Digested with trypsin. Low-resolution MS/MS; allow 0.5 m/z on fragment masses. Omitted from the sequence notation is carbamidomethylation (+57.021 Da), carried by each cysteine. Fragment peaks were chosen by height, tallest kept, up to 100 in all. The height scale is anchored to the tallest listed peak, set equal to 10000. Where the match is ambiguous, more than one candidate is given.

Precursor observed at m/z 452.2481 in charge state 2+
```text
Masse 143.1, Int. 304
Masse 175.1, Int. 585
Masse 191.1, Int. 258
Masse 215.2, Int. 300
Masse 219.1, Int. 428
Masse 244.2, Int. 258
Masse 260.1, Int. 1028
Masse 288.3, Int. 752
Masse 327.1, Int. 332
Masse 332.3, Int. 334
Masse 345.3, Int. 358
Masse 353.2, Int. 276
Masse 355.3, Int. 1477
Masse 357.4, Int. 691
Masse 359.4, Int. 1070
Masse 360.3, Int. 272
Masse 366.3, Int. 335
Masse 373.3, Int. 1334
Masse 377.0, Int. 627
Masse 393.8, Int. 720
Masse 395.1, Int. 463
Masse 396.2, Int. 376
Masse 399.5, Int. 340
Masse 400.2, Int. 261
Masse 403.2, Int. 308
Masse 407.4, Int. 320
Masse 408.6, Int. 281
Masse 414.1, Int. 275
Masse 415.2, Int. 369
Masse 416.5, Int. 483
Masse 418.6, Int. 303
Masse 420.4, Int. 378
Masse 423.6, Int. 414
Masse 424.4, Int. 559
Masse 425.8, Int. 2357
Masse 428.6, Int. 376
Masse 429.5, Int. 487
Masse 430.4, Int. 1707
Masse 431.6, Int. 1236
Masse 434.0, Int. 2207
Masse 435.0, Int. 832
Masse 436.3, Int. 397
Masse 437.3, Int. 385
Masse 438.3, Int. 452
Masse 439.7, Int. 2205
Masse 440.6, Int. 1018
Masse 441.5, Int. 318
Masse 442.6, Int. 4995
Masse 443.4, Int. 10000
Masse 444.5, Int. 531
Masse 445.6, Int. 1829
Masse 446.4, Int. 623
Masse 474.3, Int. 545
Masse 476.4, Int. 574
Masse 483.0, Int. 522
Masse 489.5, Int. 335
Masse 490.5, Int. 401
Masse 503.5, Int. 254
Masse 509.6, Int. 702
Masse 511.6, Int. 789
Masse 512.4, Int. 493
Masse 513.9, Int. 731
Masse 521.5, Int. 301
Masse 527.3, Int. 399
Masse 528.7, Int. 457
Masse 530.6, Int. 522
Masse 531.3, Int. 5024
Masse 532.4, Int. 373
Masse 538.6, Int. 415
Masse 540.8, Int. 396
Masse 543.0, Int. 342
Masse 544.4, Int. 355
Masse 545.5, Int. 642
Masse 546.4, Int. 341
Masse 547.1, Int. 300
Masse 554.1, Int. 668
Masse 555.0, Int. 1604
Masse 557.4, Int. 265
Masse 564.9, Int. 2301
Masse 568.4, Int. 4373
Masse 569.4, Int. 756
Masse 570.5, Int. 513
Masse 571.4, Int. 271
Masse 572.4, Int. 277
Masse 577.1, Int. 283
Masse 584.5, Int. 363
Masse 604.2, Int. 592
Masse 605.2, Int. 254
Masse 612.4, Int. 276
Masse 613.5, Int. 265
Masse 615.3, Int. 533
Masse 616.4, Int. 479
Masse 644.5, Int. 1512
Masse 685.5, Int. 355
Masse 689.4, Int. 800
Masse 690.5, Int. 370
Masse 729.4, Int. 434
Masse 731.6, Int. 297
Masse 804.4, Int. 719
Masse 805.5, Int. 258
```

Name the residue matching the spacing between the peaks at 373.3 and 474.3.
Between the peaks lies a gap of 101.0, matching threonine (T), for which the residue mass is 101.0.

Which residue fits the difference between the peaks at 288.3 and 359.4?
A residue mass of 71.0, that of alanine (A), matches the observed gap of 71.1.

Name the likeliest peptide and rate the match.
DGSITAAIR
Confidence in the match: 0.99
Other contenders: none found

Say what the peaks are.
y1 (175.1); b3 (260.1); y2 (288.3); b4-H2O (355.3); y3 (359.4); y3 M+1 (360.3); b4 (373.3); y4 (430.4); precursor-H2O 2+ (443.4); b5 (474.3); b6-H2O (527.3); y5 (531.3); y5 M+1 (532.4); y6 (644.5); b8 (729.4); y7 (731.6)

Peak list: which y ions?
y1, y2, y3, y4, y5, y6 and y7.